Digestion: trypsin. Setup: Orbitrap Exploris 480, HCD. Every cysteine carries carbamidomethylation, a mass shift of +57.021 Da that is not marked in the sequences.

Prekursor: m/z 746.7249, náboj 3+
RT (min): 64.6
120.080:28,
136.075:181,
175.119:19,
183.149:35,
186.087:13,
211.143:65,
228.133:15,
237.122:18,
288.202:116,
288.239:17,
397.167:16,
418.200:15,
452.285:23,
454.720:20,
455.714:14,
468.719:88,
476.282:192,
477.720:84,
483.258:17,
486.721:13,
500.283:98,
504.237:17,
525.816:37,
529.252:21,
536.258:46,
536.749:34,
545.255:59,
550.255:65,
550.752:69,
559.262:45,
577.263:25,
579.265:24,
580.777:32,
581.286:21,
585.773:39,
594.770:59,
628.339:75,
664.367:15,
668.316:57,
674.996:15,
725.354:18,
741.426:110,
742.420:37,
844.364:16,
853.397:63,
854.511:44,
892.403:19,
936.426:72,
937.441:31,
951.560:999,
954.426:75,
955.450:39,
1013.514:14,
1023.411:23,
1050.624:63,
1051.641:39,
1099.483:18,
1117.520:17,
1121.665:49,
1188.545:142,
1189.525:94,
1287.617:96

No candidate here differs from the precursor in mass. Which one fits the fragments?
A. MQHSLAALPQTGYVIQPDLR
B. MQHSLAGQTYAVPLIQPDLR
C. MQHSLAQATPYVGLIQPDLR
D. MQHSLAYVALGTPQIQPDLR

Candidate B, MQHSLAGQTYAVPLIQPDLR.

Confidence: very high
Labelled peaks: 136.075 -> imm. Y, 175.119 -> y1, 183.149 -> int(PL-CO), 186.087 -> int(GQ), 211.143 -> int(PL), 288.202 -> y2, 397.167 -> b3, 418.200 -> b8-H2O^2, 452.285 -> int(PLIQ), 468.719 -> b9-H2O^2, 476.282 -> y8^2, 477.720 -> b9^2, 483.258 -> y4-NH3, 500.283 -> y4, 525.816 -> y9^2, 550.255 -> b10-H2O^2, 550.752 -> b10-NH3^2, 559.262 -> b10^2, 579.265 -> b5-H2O, 585.773 -> b11-H2O^2, 594.770 -> b11^2, 628.339 -> y5, 664.367 -> int(PLIQPD), 668.316 -> b6, 725.354 -> b7, 741.426 -> y6, 853.397 -> b8, 854.511 -> y7, 936.426 -> b9-H2O, 951.560 -> y8, 1050.624 -> y9, 1099.483 -> b10-H2O, 1117.520 -> b10, 1121.665 -> y10, 1188.545 -> b11, 1287.617 -> b12